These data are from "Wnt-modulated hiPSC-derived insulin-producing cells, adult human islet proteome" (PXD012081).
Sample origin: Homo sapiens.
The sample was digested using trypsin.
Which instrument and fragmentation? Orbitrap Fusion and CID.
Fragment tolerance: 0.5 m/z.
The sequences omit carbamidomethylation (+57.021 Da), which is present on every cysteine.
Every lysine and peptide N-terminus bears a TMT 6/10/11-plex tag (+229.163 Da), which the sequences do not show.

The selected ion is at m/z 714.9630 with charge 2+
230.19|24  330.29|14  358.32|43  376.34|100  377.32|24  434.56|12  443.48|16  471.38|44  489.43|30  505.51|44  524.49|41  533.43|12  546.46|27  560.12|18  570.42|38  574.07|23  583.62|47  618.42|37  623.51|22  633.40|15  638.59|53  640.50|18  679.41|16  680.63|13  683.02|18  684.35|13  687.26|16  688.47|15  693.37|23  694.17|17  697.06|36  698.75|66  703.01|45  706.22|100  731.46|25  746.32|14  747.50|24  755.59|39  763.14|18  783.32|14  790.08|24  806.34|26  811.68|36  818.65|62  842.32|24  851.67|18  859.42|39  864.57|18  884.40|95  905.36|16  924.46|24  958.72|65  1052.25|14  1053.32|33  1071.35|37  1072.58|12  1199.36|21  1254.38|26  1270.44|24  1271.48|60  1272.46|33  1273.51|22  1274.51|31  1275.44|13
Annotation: 376.34 = y1, 505.51 = y2, 618.42 = y3, 731.46 = y4, 859.42 = y5, 958.72 = y6, 358.32 = b1, 471.38 = b2, 570.42 = b3, 811.68 = b5, 330.29 = a1, 443.48 = a2, 706.22 = precursor-18^2+, 377.32 = y1 isotope
Possible sequences:
  QIVQLIEK (confidence 0.99)
PTMs: only the fixed ones | Calculated mass: 1427.9117 Da | Error: -0.2 ppm | Intensity explained: 31% | Bond coverage: 7 of 7 | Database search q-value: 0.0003 | Protein: Mast/stem cell growth factor receptor Kit (KIT, P10721) | Protein positions: 919-926 | Protein's organism: Homo sapiens | Stretches of unproven order: none